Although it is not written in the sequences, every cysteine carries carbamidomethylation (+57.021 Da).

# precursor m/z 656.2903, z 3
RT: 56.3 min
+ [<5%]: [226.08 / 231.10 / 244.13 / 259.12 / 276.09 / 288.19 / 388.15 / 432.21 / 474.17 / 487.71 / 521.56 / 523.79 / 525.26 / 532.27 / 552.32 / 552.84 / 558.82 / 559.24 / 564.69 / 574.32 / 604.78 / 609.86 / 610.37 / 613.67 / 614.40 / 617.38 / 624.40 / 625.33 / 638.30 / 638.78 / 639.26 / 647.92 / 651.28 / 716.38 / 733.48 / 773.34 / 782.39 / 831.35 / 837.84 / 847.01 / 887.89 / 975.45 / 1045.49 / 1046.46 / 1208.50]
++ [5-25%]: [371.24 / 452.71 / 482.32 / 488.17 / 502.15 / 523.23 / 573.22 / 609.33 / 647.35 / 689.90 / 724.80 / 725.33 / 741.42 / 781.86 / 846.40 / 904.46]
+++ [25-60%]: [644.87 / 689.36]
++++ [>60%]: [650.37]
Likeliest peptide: QFENACNQAYMQGHIR
Certainty: almost certain
Other possibilities: none
Molecular formula: C82H123N27O26S2; Calculated monoisotopic mass: 1965.8574 Da; Backbone bonds with an ion: 8 of 15; From protein: Transketolase-like pyrimidine-binding domain-containing protein (AB1Y20_007829, A0AB34ISY3); Position in protein: 112-127; Order not fixed by the main ion series: Q1-E3, Q8-A9, M11-Q12, G13-R16
Marked peaks: 259.12 b(2)-NH3; 371.24 y(6) 2+; 388.15 b(3)-NH3; 452.71 y(7) 2+; 482.32 y(4); 502.15 b(4)-NH3; 532.27 b(9) 2+; 552.32 y(9) 2+; 573.22 b(5)-NH3; 574.32 b(5)-NH3 13C; 609.33 y(10) 2+; 650.37 p-H2O 3+; 689.36 y(11) 2+; 724.80 y(12) 2+; 741.42 y(6); 781.86 y(13) 2+; 846.40 y(14) 2+ or b(7)-H2O; 904.46 y(7); 1045.49 b(9)-H2O

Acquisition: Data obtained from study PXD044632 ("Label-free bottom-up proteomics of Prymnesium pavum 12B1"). Taxon: Prymnesium parvum. The sample: strain: 12B1; material: lyophilized cell pellet; extract: tryptic peptides (urea/SDS lysate). Digestion protease: trypsin. The spectra come from Orbitrap Fusion, and fragmentation was by CID. Fragments were measured at unit resolution, so match them within 0.5 m/z.